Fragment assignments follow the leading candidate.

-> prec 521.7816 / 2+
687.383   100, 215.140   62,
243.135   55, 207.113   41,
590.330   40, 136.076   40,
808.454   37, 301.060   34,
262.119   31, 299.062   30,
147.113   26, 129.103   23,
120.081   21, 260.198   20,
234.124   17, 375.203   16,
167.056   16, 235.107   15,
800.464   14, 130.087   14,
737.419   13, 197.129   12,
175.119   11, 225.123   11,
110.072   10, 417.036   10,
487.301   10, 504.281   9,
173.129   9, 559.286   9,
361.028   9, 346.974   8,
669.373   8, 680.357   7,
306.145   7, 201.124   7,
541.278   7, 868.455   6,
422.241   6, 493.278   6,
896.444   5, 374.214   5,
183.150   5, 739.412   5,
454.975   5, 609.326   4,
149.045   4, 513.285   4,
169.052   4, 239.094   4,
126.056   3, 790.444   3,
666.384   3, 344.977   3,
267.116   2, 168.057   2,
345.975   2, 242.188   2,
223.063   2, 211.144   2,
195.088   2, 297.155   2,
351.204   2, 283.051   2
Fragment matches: y1-H2O = 129.103; y1-NH3 = 130.087; y1 = 147.113; a2 = 215.140; b2-H2O = 225.123; b2 = 243.135; a8 = 868.455; b8 = 896.444
Sequence: (+42.01)-SLLPPVC(+57.02)SK
Assignment confidence: unlikely

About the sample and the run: Source species: Homo sapiens. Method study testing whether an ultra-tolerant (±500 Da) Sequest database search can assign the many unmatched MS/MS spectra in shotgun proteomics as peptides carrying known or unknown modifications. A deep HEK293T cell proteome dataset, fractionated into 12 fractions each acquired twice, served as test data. Conditions of this sample: strain: HEK293T; material: cells; method: Q Exactive, data-dependent MS/MS. Digestion was done with trypsin. Fragmentation by HCD.